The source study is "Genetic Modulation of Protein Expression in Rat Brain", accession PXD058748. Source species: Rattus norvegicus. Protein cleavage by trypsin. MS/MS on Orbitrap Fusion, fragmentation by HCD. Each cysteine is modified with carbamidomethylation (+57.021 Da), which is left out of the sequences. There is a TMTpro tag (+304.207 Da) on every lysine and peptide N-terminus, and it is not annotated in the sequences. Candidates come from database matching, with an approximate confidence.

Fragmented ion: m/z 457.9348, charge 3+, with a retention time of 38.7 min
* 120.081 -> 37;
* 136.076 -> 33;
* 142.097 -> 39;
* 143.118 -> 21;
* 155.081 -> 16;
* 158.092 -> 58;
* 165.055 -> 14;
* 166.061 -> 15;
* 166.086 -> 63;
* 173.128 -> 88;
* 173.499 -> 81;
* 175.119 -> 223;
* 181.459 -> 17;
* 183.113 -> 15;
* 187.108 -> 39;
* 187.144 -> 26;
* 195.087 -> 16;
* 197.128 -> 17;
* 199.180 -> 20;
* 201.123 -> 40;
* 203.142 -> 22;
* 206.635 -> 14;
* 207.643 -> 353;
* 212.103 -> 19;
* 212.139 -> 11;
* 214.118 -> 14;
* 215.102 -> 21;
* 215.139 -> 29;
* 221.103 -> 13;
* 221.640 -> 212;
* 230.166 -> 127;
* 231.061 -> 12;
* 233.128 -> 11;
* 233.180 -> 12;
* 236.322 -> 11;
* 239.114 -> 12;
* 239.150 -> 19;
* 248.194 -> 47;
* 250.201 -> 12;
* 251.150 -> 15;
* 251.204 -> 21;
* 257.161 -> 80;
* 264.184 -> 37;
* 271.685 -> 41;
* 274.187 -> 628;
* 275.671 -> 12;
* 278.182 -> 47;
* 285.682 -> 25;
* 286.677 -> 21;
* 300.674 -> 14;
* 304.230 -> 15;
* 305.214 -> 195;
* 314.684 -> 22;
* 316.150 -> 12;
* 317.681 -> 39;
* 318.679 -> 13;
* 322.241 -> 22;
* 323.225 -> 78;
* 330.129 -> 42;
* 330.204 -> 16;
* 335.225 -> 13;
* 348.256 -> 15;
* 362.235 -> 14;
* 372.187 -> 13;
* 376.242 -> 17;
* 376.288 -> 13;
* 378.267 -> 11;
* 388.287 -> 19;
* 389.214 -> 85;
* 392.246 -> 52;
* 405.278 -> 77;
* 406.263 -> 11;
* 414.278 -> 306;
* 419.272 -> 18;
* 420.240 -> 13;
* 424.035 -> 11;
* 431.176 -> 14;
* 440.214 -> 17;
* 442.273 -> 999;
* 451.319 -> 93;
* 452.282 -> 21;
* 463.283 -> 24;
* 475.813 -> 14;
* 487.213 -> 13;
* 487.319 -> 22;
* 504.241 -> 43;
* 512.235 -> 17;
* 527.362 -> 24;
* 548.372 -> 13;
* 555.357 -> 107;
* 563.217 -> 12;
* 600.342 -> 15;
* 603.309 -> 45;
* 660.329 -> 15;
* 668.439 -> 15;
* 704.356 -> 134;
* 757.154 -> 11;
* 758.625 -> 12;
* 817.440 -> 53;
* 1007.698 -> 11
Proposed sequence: HILTVDDVR 0.99
Molecular formula: C54[13C]7H103N15[15N]2O18
Calculated monoisotopic mass: 1370.7843 Da
Backbone bonds with an ion: 8 of 8
Precursor neutral mass: 1370.783 Da
Order not shown by the fragments: none
Labelled peaks:
y1-NH3: 158.092
internal TV-CO: 173.128
y1: 175.119
internal TV-H2O: 183.113
internal VD-CO: 187.108
internal LT-CO: 187.144
internal LT-H2O: 197.128
internal TV: 201.123
internal VD: 215.102
internal LT: 215.139
b1^2+: 221.640
internal DD: 231.061
y2-NH3: 257.161
y2: 274.187
b2^2+: 278.182
intact tag: 305.214
internal TVD: 316.150
internal VDD: 330.129
y3-NH3: 372.187
b4-H2O^2+: 376.242
y3: 389.214
a1: 414.278
internal TVDD: 431.176
b1: 442.273
y4-NH3: 487.213
y4: 504.241
a2: 527.362
b2: 555.357
y5: 603.309
b3: 668.439
y6: 704.356
y7: 817.440